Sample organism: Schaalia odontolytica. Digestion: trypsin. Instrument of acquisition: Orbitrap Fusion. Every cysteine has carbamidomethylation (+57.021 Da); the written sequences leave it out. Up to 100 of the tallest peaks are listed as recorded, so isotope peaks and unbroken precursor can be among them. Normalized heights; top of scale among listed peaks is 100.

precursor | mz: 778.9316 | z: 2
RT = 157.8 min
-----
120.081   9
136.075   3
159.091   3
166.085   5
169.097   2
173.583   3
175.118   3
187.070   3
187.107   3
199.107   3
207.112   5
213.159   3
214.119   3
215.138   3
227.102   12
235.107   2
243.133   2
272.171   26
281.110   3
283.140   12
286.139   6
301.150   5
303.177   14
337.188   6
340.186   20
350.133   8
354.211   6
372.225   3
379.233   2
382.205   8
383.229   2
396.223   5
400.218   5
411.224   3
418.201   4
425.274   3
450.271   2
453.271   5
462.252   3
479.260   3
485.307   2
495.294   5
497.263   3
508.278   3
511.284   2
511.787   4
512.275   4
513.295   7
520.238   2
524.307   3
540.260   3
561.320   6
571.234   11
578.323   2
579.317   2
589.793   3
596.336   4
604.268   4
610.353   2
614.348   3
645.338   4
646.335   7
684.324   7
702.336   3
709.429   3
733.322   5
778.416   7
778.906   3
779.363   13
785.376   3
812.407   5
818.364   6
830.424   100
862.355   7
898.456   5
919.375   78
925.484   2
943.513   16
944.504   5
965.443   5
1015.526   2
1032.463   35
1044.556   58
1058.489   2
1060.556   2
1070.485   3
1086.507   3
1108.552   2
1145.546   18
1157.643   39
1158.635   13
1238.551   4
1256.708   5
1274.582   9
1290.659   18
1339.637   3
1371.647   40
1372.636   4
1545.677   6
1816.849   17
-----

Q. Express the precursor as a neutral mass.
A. The value is 1555.849 Da, the product of (m/z − 1.00728) and 2.

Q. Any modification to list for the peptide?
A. Modifications to report: none.

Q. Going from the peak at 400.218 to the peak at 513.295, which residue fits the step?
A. Observed 113.077, residue mass 113.084, matched to leucine or isoleucine (L/I).

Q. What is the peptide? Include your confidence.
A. GGVSVITLPGDVSDLK
Confidence in the match: very high

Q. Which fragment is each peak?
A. y8 (830.424), y10 (1044.556), y11 (1157.643), y9 (943.513), b4-H2O (283.140), PGDVSD internal (571.234), b5-H2O (382.205), b6 (513.295), y5 (561.320), b5 (400.218), y12 (1256.708), b4 (301.150), b6-H2O (495.294), y8-H2O (812.407), b7-H2O (596.336), b8-H2O (709.429), a5 (372.225), ITLP internal (425.274), b7 (614.348), y4 (462.252), b3 (214.119), y11 2+ (579.317), y9-H2O (925.484), a6 (485.307)